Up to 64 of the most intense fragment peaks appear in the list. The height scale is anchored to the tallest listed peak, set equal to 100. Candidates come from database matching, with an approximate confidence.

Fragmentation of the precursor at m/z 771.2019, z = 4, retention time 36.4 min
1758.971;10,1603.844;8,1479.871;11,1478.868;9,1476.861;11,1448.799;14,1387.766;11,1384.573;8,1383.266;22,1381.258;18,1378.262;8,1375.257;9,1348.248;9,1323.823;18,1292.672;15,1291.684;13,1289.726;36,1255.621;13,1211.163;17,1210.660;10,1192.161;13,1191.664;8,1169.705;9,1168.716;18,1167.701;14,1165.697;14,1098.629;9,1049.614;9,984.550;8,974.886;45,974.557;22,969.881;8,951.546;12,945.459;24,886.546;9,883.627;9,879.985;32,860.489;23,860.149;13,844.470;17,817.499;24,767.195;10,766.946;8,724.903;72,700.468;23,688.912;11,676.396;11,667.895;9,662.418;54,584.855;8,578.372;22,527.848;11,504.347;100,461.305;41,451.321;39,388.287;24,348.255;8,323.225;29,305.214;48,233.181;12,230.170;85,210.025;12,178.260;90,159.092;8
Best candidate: AK[TMTpro]PVWYAGRDPAAAPATGNK[TMTpro]K[TMTpro], probability 99%
Formula: C122[13C]21H228N32[15N]6O36
Intensity explained: 48%
Protein match: 2-oxoglutarate dehydrogenase complex component E1 (Ogdh, Q60597)
Location: 980-1000
Protein's organism: Mus musculus
Order taken from the database: A1-K2, P3-V4, A7-D10, P11-A13, P15-A16, G18-N19
Annotation: 451.321 [y1 +K[TMTpro]]; 883.627 [y2 +K[TMTpro]]; 527.848 [y4++ +GN]; 578.372 [y5++ +T]; 1323.823 [y7 +PA]; 662.418 [y7++]; 817.499 [y11++]; 1098.629 [y16++]; 1191.664 [y17++ +W]; 1289.726 [y19++ +PV]; 860.149 [y19+++]; 504.347 [b2 +AK[TMTpro]]; 700.468 [b4 +PV]; 886.546 [b5 +W]; 1049.614 [b6 +Y]; 1448.799 [b10]; 724.903 [b10++]; 844.470 [b13++ +PAA]; 1758.971 [b14 +A]; 879.985 [b14++]; 766.946 [precursor-NH3++++]; 159.092 [imm W]; 305.214 [cleaved tag]; 767.195 [precursor-NH3++++ isotope]; 860.489 [y19+++ isotope]; 1192.161 [y17++ isotope]

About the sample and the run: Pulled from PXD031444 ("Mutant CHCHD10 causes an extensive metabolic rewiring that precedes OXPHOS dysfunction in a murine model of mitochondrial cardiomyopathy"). The sample was prepared from Mus musculus. Conditions of this sample: material: heart. Enzymatic digestion was performed using trypsin. The fragmentation method was HCD, and the measurements were made on Orbitrap Fusion Lumos.